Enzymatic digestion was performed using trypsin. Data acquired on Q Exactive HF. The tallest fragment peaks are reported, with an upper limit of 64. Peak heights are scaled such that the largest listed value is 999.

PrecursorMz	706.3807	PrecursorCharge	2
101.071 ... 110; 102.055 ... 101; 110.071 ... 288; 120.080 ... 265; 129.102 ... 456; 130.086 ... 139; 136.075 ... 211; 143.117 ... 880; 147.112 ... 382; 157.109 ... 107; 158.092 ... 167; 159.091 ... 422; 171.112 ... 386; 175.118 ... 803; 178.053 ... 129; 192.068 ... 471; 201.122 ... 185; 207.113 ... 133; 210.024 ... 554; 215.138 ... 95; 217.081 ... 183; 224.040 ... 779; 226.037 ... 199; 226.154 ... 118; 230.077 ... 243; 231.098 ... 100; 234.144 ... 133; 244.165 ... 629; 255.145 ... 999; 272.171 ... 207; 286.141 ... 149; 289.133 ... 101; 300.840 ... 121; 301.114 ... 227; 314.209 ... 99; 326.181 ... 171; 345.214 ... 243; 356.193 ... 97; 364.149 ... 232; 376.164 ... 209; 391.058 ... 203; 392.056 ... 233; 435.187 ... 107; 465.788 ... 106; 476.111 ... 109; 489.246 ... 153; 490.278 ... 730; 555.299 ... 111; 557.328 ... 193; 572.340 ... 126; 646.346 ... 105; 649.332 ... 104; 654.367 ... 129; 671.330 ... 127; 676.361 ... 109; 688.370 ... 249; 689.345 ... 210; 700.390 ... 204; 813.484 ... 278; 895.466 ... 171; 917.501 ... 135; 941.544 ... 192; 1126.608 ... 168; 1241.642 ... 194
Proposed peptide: AVDGGAQLQNLTPK (confidence 0.99)
PTMs: none | Mass error: +0.1 ppm | Bond coverage: 9 of 13 | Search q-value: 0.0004
Fragment assignments:
- a2, 143.117
- y2, 244.165
- y1-18, 129.102
- b2, 171.112
- y1, 147.112
- y7, 813.484
- internal-DGG, 230.077
- y3, 345.214
- internal-DGGA, 301.114
- y6, 700.390
- y12, 1241.642
- y8, 941.544
- y11, 1126.608
- b3, 286.141
- y1-17, 130.086
- y5, 572.340
- y2-18, 226.154
- y11-17(2+), 555.299
- Q immonium, 101.071
- internal-LQN, 356.193